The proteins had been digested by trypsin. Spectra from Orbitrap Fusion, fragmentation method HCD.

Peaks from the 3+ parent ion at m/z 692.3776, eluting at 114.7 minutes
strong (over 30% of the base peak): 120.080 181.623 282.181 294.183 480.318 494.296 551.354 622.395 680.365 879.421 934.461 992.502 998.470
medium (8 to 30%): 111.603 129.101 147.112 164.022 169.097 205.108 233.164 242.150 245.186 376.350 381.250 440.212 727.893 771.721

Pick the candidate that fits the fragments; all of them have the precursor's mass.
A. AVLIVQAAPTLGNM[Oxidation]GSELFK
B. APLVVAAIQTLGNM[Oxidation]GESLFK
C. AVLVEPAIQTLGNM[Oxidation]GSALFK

B

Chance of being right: 99%
Peak identities: 120.080: Imm-F; 129.101: y1-H2O+; 147.112: y1+; 169.097: b2+; 242.150: IQ internal; 282.181: b3+; 294.183: y2+; 381.250: b4+; 480.318: b5+; 494.296: y4+; 551.354: b6+; 622.395: b7+; 680.365: y6+; 934.461: y9-CH4SO+; 998.470: y9+